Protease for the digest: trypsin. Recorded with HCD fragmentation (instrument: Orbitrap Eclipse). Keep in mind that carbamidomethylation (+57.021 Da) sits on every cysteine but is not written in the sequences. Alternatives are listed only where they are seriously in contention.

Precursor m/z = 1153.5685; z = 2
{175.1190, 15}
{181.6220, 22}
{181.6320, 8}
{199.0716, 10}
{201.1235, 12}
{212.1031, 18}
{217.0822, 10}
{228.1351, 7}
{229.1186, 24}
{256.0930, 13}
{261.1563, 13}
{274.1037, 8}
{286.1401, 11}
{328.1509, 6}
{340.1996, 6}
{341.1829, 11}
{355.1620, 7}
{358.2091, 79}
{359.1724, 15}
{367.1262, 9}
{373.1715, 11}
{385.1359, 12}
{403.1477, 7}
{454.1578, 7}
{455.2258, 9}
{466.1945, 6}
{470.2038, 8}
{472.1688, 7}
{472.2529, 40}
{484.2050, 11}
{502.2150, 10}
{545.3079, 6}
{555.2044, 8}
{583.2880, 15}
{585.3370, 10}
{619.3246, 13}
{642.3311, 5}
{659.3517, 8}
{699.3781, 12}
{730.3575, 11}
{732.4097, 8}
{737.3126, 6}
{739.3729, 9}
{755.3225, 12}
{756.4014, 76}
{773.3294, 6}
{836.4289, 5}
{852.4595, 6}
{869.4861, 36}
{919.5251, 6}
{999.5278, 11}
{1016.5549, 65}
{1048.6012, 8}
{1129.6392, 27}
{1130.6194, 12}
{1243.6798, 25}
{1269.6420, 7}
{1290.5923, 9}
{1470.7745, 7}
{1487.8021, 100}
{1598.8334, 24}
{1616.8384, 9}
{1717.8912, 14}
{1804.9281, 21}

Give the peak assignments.
199.07 -> int(SE-H2O); 201.12 -> a2; 212.10 -> int(NP); 217.08 -> int(SE); 228.14 -> int(NL); 229.12 -> b2; 256.09 -> int(EGS-H2O); 261.16 -> y2; 274.10 -> int(EGS); 286.14 -> b3; 328.15 -> int(TT[+27.9949]P); 340.20 -> y3-H2O; 341.18 -> y3-NH3; 355.16 -> b4-H2O; 358.21 -> y3; 359.17 -> int(PFN); 373.17 -> b4; 403.15 -> int(EGSE); 455.23 -> y4-NH3; 472.25 -> y4; 484.21 -> b5-H2O; 502.22 -> b5; 585.34 -> y5; 619.32 -> int(PFNLF); 699.38 -> y6; 732.41 -> int(PFNLFI); 739.37 -> y7-NH3; 756.40 -> y7; 852.46 -> y8-NH3; 869.49 -> y8; 999.53 -> y9-NH3; 1016.55 -> y9; 1129.64 -> y10; 1243.68 -> y11; 1290.59 -> b12; 1470.77 -> y13-NH3; 1487.80 -> y13; 1598.83 -> y14-H2O; 1616.84 -> y14; 1717.89 -> y15; 1804.93 -> y16

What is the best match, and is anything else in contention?
  VEGSESTT[+27.9949]PFNLFIGNLNPNK	fairly confident

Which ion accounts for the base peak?
m/z: 1487.8021 | Ion: y13 | Description: the last 13 residues (PFNLFIGNLNPNK), charge 1+